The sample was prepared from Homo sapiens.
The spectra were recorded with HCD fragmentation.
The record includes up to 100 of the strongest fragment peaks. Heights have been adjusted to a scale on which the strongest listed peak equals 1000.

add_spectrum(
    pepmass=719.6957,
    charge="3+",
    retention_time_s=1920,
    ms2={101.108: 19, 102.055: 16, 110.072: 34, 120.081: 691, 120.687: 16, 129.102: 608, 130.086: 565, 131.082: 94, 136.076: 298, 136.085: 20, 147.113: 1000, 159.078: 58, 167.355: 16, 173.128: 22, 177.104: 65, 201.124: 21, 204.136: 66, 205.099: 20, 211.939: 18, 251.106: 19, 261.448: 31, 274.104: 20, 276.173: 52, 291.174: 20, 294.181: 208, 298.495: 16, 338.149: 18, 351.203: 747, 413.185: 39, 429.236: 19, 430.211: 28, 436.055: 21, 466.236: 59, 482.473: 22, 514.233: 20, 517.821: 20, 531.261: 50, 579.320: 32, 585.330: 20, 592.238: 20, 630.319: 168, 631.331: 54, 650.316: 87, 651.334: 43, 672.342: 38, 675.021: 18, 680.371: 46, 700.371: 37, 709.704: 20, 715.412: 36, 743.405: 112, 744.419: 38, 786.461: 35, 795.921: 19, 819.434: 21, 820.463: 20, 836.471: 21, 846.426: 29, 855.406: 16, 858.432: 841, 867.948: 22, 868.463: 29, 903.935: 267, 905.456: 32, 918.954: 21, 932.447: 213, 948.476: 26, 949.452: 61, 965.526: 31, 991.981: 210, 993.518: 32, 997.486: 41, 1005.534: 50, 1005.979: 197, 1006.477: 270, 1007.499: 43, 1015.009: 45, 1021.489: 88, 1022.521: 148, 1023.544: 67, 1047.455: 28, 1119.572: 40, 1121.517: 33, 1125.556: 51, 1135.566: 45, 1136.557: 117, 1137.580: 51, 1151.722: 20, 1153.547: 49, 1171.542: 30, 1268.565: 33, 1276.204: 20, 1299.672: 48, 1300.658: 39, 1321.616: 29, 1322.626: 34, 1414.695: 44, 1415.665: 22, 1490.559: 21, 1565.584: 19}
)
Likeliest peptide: SADRTVIDYNGERTLDGFK [high]
Modified residues: none; Calculated monoisotopic mass: 2156.0498 Da; Precursor mass error: +7.2 ppm; Bond coverage: 16 of 18; Source protein: Protein disulfide-isomerase (P4HB, P07237); Position in protein: 449-467; Protein's organism: Homo sapiens; Observed mass: 2156.065 Da; Order not fixed by the main ion series: S1-A2, G11-E12
What each peak is:
- 101.108: imm(K)
- 102.055: imm(E)
- 120.081: imm(F)
- 129.102: y1-H2O
- 130.086: y1-NH3
- 131.082: a2
- 136.076: imm(Y)
- 147.113: y1
- 159.078: b2
- 173.128: TV-CO internal
- 177.104: GF-CO internal
- 201.124: TV internal
- 205.099: GF internal
- 274.104: b3
- 276.173: y2-H2O
- 294.181: y2
- 351.203: y3
- 413.185: b4-NH3
- 429.236: TVID internal
- 430.211: b4
- 466.236: y4
- 514.233: b5-NH3
- 531.261: b5
- 579.320: y5
- 630.319: b6
- 650.316: y11 2+
- 680.371: y6
- 715.412: a7
- 743.405: b7
- 819.434: y7-NH3
- 836.471: y7
- 846.426: b15 2+
- 858.432: b8
- 903.935: b16 2+
- 932.447: b17 2+
- 948.476: y8-NH3
- 1005.979: b18 2+
- 1006.477: b18 2+ isotope
- 1021.489: b9
- 1022.521: y9
- 1136.557: y10
- 1321.616: b12
- 1322.626: b12 isotope